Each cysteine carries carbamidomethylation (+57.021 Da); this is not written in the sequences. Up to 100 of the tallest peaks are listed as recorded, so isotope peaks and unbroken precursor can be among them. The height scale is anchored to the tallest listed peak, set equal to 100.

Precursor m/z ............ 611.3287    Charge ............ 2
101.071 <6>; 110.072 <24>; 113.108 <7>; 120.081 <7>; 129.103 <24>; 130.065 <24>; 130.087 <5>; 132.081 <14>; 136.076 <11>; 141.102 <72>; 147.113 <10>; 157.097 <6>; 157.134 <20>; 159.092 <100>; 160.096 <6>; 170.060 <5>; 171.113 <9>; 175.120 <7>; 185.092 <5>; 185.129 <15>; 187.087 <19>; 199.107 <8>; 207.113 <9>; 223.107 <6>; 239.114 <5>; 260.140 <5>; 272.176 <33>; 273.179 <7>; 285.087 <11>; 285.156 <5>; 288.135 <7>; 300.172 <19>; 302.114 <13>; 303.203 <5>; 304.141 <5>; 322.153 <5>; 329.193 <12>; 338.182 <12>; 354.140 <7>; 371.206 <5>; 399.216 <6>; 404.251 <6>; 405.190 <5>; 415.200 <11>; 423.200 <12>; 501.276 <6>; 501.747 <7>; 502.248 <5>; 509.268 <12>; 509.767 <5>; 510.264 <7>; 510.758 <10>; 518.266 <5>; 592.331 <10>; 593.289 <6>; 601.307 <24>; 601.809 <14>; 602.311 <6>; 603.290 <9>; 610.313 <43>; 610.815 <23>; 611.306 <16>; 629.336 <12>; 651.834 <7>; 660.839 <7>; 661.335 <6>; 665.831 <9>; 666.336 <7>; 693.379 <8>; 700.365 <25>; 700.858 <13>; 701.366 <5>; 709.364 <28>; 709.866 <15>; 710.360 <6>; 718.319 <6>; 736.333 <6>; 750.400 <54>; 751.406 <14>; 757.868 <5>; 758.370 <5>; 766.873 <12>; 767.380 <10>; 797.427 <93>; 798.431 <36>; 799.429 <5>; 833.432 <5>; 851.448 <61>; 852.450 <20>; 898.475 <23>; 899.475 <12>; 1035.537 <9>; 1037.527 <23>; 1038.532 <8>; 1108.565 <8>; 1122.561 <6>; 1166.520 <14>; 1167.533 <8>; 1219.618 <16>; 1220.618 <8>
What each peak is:
- 147.113: y1
- 303.203: y3
- 404.251: y4
- 592.331: y6
- 693.379: y7
- 750.400: y8
- 851.448: y9
- 1037.527: y10
- 1108.565: y11
- 185.129: b2
- 371.206: b3
- 129.103: y1-H2O
- 130.087: y1-NH3
- 833.432: y9-H2O
- 510.264: y10-H2O^2
- 510.758: y10-NH3^2
- 157.134: a2
- 159.092: immonium W
- 160.096: immonium W+i
- 751.406: y8+i
- 852.450: y9+i
- 1038.532: y10+i
Candidate: LAWTGTSTTGVK
How sure: 99%
Alternatives: -
Modifications: none | Monoisotopic mass: 1220.6401 Da | Mass error: +2.2 ppm | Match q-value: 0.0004 | Protein match: Activator of 90 kDa heat shock protein ATPase homolog 1 (AHSA1, E1C123) | Position in protein: 87-98 | Observed mass: 1220.643 Da
Probable second peptide in the scan: IWDPTPSHTPAGAATPGR (3+), giving y1 175.120, b2 300.172, y3 329.193, b3 415.200, y5 501.276, y7 629.336, y9 797.427, y10 898.475, y11 1035.537, y12 1122.561, y13 1219.618

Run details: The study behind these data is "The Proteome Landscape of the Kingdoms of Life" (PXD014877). Proteolysis: trypsin. Spectra from Q Exactive, fragmentation method HCD.